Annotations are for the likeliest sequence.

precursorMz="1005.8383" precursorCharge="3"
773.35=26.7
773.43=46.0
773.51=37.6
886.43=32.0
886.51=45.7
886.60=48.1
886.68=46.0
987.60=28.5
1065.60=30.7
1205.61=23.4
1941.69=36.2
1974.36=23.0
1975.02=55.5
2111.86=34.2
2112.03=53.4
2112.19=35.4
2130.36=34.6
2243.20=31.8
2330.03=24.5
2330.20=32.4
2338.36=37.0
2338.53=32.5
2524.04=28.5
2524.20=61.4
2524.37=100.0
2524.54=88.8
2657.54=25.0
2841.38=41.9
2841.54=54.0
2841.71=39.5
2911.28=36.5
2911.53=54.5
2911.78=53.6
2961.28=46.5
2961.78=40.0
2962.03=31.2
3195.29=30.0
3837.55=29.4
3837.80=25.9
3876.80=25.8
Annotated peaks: none made
Proposed peptide: no peptide assigned

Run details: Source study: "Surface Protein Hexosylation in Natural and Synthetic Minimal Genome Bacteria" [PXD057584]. The study covers Mycoplasmoides genitalium G37 and Mycoplasma mycoides subsp. capri str. GM12. Sample details: strain: JCVI-Syn3A; material: membrane-enriched cell fraction; genotype: synthetic minimal genome; medium: SP4 medium with 3 mg/mL maltose; time: stationary phase; extract: trypsin/Lys-C digest, C18 cleanup. The peptides come from proteins digested with trypsin. Source instrument: LTQ Orbitrap Velos Pro. The fragment scans are low resolution (about ±0.5 m/z).